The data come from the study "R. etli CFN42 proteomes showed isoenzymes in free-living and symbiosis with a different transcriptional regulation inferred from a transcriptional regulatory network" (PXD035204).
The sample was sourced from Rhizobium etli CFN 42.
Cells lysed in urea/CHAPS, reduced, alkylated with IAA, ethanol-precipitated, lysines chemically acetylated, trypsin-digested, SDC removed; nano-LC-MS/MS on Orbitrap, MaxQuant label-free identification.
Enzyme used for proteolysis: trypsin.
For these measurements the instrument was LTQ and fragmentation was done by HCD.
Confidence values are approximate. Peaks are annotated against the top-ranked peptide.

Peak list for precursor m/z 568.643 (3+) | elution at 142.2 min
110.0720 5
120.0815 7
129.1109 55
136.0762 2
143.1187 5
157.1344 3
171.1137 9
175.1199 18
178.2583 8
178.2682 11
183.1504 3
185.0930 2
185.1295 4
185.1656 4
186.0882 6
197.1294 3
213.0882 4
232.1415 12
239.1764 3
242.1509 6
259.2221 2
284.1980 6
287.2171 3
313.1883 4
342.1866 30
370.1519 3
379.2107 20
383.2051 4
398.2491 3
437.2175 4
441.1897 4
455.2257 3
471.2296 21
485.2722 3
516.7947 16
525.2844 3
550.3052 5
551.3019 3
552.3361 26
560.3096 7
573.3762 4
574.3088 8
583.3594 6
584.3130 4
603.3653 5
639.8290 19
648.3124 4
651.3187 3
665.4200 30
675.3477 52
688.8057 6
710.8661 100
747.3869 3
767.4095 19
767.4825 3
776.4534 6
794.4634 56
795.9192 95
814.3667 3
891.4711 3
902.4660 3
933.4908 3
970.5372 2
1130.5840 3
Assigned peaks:
175.1199: y1 +R
603.3653: y5
516.7947: y8++ +LC[+57.0215]R
574.3088: y9++ +D
639.8290: y10++ +M
675.3477: y11++ +A
710.8661: y12++ +A
767.4095: y13++ +I
795.9192: y14++ +G
171.1137: b2 +IG
284.1980: b3 +I
902.4660: y7-NH3
1130.5840: y9-NH3
143.1187: a2
157.1344: IA-CO internal
185.1295: IA internal
242.1509: GIA internal
313.1883: GIAA internal
120.0815: imm. F
Proposed sequence: IGIAAMDLC[+57.0215]RPLAFR (prob. 99%)
Chemical formula: C75H126N22O19S2; Calculated monoisotopic mass: 1702.9011 Da; Backbone bonds with an ion: 9 of 14; Organism: Rhizobium etli; Residues whose order the peaks leave open: L8-R10, P11-F14